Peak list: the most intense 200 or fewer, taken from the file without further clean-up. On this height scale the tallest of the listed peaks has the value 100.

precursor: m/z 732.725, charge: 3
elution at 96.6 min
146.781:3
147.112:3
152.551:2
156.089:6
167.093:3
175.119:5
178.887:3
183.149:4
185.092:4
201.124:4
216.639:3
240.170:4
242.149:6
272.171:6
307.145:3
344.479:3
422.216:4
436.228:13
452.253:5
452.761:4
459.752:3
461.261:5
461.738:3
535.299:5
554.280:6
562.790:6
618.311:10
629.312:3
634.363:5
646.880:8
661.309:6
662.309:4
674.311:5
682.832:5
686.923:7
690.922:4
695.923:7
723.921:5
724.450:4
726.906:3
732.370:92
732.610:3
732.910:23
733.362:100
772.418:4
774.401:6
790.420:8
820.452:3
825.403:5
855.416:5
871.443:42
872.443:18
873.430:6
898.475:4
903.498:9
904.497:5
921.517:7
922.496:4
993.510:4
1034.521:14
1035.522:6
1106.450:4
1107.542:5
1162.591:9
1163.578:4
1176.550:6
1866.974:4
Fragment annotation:
175.119: y1+
272.171: y2+
661.309: y5+
774.401: y6+
871.443: y7+
436.228: y7++
1034.521: y8+
422.216: b4+
535.299: b5+
634.363: b6+
921.517: b9+
461.261: b9++
790.420: b8-H2O+
903.498: b9-H2O+
452.253: b9-H2O++
201.124: int(SL)
242.149: int(LQ)
662.309: y5+ isotope
872.443: y7+ isotope
904.497: b9-H2O+ isotope
1035.522: y8+ isotope
Suggested sequence: [+57.0215]-GHAVLVSSLLQYPLTQC[+57.0215]PR
Reliability: toss-up, 40%
Also possible: GH[+57.0215]AVLVSSLLQYPLTQC[+57.0215]PR [long shot, 35%]
Measured neutral mass: 2195.153 Da

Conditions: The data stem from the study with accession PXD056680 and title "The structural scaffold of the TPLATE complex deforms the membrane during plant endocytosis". Taxonomy: Arabidopsis thaliana. Enzymatic digestion was performed using trypsin.